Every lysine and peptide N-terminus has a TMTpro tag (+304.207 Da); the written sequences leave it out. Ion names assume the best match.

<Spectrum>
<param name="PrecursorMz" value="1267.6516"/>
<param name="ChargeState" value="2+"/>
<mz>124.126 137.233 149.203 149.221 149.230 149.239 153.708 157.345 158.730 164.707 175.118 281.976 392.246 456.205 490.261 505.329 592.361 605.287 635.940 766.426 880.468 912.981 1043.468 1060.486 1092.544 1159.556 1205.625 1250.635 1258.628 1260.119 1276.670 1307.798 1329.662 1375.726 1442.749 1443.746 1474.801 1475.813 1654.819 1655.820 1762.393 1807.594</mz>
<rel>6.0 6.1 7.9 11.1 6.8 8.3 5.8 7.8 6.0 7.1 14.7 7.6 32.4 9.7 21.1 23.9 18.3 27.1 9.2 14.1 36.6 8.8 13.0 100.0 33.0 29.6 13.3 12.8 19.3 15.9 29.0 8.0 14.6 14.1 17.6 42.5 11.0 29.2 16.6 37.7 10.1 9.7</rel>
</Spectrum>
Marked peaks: 175.118: y1; 490.261: y4; 605.287: y5; 1060.486: y10; 1159.556: y11; 1258.628: y12; 1329.662: y13; 1442.749: y14; 1654.819: y16; 392.246: b1; 505.329: b2; 592.361: b3; 766.426: b5; 880.468: b6; 1092.544: b8; 1205.625: b9; 1276.670: b10; 1375.726: b11; 1474.801: b12; 1043.468: y10-NH3; 456.205: int. PGSVD
Match: SISSSNPDLAVVPGSVDDEVSR (prob. 0.99)
Elemental formula: C100[13C]7H177N27[15N]2O41
Calculated mass: 2533.2832 Da
Mass error: +2.1 ppm
Share of listed intensity explained: 66%
Cleavages seen: 13 of 21
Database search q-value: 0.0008
Residues whose order the peaks leave open: P7-D8, P13-D17, E19-S21

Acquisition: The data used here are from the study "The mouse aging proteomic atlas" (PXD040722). The origin of the sample is Mus musculus. The protease here was trypsin. These spectra were measured on Orbitrap Fusion Lumos.